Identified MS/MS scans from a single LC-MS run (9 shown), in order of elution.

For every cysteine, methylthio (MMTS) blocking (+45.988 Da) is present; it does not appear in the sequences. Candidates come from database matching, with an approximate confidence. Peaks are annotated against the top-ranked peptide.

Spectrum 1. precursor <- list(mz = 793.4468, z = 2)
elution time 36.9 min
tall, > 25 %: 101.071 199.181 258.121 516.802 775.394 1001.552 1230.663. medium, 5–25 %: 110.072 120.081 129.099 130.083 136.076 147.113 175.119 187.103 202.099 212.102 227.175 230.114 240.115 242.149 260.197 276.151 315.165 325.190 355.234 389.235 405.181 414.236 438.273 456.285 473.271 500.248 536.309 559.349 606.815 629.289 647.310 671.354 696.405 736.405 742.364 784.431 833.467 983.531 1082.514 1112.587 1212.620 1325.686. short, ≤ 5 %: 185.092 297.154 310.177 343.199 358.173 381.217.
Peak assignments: 147.113 y1 +K | 260.197 y2 +I | 559.349 y5 +GEI | 696.405 y6 +H | 833.467 y7 +H | 1001.552 y9 +PA | 1230.663 y11 +TQ | 736.405 y13²⁺ +LQ | 227.175 b2 +LL | 355.234 b3 +Q | 456.285 b4 +T | 1212.620 b11 | 606.815 b11²⁺ | 1325.686 b12 +I | 983.531 y9-H2O | 1112.587 y10-NH3 | 671.354 y12-NH3²⁺ | 438.273 b4-H2O | 199.181 a2 | 784.431 precursor-NH3²⁺ | 212.102 internal QT-H2O | 230.114 internal QT | 242.149 internal LQ | 297.154 internal QPA | 325.190 internal LQT-H2O | 343.199 internal LQT | 358.173 internal QTQ | 101.071 imm. Q | 110.072 imm. H
Proposed peptide: LLQTQPAHHGEIIK isolated at M+1 (confidence 0.99)
Order not shown by the fragments: P6-A7, G10-E11

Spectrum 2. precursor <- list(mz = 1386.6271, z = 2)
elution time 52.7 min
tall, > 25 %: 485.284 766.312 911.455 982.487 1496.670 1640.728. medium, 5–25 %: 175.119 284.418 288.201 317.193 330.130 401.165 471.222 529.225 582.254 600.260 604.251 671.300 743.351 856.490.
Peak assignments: 175.119 y1 +R | 317.193 y3 +AA | 485.284 y5 +PA | 911.455 y9 | 982.487 y10 +A | 1496.670 y15 | 1640.728 y17 +GS | 401.165 b4 | 529.225 b6 +AG | 600.260 b7 +A | 671.300 b8 +A | 582.254 b7-H2O | 330.130 internal AEE
Proposed peptide: AAEEAGAAATSEAGSGEQEAAPAEEPAAAR isolated at M+2 (confidence 0.90)
Order not shown by the fragments: A1-E4, A5-G6, A9-A13, G14-S15, G16-A20, P22-E25, P26-A27

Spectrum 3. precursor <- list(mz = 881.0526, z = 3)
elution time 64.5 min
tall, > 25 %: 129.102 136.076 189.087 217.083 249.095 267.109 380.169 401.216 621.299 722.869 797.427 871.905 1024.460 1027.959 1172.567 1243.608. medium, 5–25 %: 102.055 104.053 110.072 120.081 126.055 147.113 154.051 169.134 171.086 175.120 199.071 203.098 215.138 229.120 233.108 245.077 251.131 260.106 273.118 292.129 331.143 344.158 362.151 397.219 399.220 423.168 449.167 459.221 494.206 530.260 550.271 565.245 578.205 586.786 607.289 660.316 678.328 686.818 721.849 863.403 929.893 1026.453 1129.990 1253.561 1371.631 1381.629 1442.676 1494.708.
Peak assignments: 175.120 y1 +R | 401.216 y3 +PE | 797.427 y7 | 399.220 y7²⁺ | 1172.567 y10 +PYD | 586.786 y10²⁺ | 1243.608 y11 +A | 1442.676 y13 +AQ | 721.849 y13²⁺ | 217.083 b2 +SE | 199.071 b2-H2O | 449.167 b4-H2O | 578.205 b5-H2O | 189.087 a2 | 397.219 internal PNGK | 102.055 imm. E | 136.076 imm. Y
Proposed peptide: SEYSEIDEEDAQAPYDPNGKPER isolated at M+2 (confidence 0.90)
Order not shown by the fragments: S1-E2, Y3-D10, A11-Q12, P14-D16, P17-K20, P21-E22

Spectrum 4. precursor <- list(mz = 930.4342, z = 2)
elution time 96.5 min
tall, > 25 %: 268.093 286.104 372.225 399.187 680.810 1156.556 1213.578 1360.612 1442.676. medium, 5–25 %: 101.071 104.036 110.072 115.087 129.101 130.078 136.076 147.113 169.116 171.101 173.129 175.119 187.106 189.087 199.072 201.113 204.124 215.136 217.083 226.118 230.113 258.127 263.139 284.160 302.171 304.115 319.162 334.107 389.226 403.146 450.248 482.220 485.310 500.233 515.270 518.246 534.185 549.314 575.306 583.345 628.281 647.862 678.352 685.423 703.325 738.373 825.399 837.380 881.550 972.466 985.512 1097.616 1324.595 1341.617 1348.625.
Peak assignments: 147.113 y1 +K | 575.306 y5 | 738.373 y6 +Y | 825.399 y7 +S | 972.466 y8 +F | 1156.556 y10 +PS | 1213.578 y11 +G | 1442.676 y13 +TQ | 217.083 b2 +DT | 304.115 b3 +S | 518.246 b5 +IT | 703.325 b7 +QG | 129.101 y1-H2O | 199.072 b2-H2O | 286.104 b3-H2O | 399.187 b4-H2O | 500.233 b5-H2O | 189.087 a2 | 230.113 internal TQ | 284.160 internal TSI-H2O | 302.171 internal TSI | 101.071 imm. Q | 136.076 imm. Y
Proposed peptide: DTSITQGPSFSYGELEK isolated at M+1 (confidence 0.90)
Order not shown by the fragments: D1-T2, P8-S9, G13-E16

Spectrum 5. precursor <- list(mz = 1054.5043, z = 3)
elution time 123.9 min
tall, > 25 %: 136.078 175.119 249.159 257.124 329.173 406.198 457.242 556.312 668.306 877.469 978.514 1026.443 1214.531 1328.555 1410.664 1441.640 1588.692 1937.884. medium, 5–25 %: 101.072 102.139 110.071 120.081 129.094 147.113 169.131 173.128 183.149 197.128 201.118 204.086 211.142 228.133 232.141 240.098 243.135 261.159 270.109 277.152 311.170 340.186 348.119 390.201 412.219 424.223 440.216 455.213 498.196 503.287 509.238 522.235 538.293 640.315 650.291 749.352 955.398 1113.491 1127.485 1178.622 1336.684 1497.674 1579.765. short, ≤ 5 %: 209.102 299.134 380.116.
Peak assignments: 175.119 y1 +R | 522.235 y4 +TMD | 650.291 y5 +Q | 749.352 y6 +V | 1113.491 y9 +SNY | 1214.531 y10 +T | 1410.664 y12 +PV | 1497.674 y13 +S | 457.242 b4 | 556.312 b5 +V | 311.170 b3-H2O | 440.216 b4-NH3 | 538.293 b5-H2O | 173.128 a2 | 270.109 internal GPD | 340.186 internal PLE | 348.119 internal TMD | 101.072 imm. Q | 136.078 imm. Y
Proposed peptide: TVQQVPMGPDGLPLETSPVTSNYVQTMDR isolated at M+1 (confidence 0.90)
Order not shown by the fragments: T1-Q4, P6-T16, P18-V19, S21-Y23, T26-D28

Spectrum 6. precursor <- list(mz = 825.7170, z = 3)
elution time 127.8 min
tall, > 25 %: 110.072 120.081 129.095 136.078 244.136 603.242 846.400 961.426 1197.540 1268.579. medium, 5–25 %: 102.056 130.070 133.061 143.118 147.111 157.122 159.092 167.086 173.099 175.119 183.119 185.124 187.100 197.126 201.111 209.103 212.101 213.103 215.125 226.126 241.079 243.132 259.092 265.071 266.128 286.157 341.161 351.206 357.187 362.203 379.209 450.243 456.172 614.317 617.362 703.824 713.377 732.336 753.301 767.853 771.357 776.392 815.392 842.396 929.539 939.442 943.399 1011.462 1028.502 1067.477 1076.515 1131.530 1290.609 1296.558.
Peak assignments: 147.111 y1 +K | 846.400 y7 | 961.426 y8 +D | 1131.530 y10 +GL | 614.317 b5 | 713.377 b6 +V | 450.243 b7²⁺ +W | 1028.502 b8 +E | 943.399 y8-H2O | 1011.462 b8-NH3 | 456.172 internal DPNE | 603.242 internal PNEFD | 102.056 imm. E | 120.081 imm. F | 159.092 imm. W
Proposed peptide: DQLKEVWEEADGLDPNEFDPK isolated at M+1 (confidence 0.90)
Order not shown by the fragments: D1-E5, E9-D11, G12-L13, P15-P20

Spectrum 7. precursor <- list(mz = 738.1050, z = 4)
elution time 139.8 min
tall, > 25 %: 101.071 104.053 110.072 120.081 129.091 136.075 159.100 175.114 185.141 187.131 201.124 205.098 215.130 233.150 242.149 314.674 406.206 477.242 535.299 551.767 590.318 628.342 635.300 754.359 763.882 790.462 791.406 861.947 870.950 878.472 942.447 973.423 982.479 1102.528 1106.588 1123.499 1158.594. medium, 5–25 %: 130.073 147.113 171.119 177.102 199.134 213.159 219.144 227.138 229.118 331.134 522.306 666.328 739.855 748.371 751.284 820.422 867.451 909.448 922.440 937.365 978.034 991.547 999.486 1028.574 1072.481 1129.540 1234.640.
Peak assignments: 406.206 y4 | 477.242 y5 +A | 590.318 y6 +L | 1158.594 y11 | 973.423 b8 | 1072.481 b9 +V | 1123.499 b19²⁺ | 101.071 imm. Q | 110.072 imm. H | 120.081 imm. F | 136.075 imm. Y
Proposed peptide: TLYDHVDEVTCLAFHPTEQILASGSR isolated at M+1 (confidence 0.90)
Order not shown by the fragments: T1-E8, T10-H15, P16-Q19, S23-R26

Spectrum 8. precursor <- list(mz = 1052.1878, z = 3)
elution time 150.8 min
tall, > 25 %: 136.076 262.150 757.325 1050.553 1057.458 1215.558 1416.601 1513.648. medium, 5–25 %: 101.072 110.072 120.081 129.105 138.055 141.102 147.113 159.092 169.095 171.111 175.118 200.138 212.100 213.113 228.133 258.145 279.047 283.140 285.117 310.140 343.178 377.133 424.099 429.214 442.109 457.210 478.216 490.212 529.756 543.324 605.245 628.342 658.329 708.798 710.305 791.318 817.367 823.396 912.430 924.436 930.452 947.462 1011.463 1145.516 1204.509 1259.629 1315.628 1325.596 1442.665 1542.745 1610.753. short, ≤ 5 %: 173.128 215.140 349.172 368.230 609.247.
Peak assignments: 147.113 y1 +K | 349.172 y3 +SD | 478.216 y4 +E | 609.247 y5 +M | 710.305 y6 +T | 823.396 y7 +L | 924.436 y8 +T | 1011.463 y9 +S | 1215.558 y11 +GF | 1442.665 y13 +NI | 1610.753 y15 +PA | 817.367 b6 | 930.452 b7 +L | 529.756 b8²⁺ +Q | 1145.516 b9 +S | 1315.628 b11 +LG | 658.329 b11²⁺ | 1542.745 b13 +IN | 912.430 b7-H2O | 457.210 b7-NH3²⁺ | 258.145 internal SLG | 283.140 internal NPA | 101.072 imm. Q | 110.072 imm. H | 120.081 imm. F
Proposed peptide: FQEHFQLQSLGINPANIGFSTLTMESDK isolated at M+2 (confidence 0.98)
Order not shown by the fragments: F1-Q6, L10-G11, I12-N13, P14-A15, N16-I17, G18-F19, S26-D27

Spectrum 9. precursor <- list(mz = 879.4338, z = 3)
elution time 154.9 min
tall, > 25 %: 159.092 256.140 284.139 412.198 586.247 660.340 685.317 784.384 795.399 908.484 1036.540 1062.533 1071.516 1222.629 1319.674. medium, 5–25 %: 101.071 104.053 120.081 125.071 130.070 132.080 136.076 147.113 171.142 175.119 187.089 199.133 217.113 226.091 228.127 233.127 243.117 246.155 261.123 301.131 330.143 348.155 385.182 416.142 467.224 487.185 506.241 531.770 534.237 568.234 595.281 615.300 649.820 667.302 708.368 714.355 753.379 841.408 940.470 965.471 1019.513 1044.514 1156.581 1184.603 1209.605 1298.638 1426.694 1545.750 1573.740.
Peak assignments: 147.113 y1 +K | 965.471 y8 | 1062.533 y9 +P | 531.770 y9²⁺ | 1209.605 y10 +F | 615.300 b5 | 841.408 b7 +PE | 940.470 b8 +V | 1071.516 b9 +M | 1184.603 b10 +L | 1298.638 b11 +N | 649.820 b11²⁺ | 1426.694 b12 +Q | 1573.740 b13 +F | 1044.514 y9-H2O | 1319.674 y11-H2O | 660.340 y11-H2O²⁺ | 412.198 b7-H2O²⁺ | 101.071 imm. Q | 104.053 imm. M | 120.081 imm. F
Proposed peptide: LSEERPEVMLNQFPCENLLTVK isolated at M+1 (confidence 0.90)
Order not shown by the fragments: L1-R5, P6-E7, C15-V21
Likely also present: VVNGQDAVPYSWPWQISLQYER [z=3] - 175.119 y1 | 467.224 y3 | 595.281 y4 | 708.368 y5 | 795.399 y6 | 908.484 y7 | 1036.540 y8

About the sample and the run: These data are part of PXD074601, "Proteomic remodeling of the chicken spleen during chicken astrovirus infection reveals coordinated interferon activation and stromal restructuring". The biological source of the sample is Gallus gallus. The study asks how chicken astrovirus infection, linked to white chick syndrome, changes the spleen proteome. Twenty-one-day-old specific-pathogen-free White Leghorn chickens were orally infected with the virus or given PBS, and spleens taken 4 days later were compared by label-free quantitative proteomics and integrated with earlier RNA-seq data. Conditions of this sample: strain: specific-pathogen-free White Leghorn; material: spleen; time: 4 days post-infection. The proteins underwent trypsin digestion. Spectra were acquired on Q Exactive.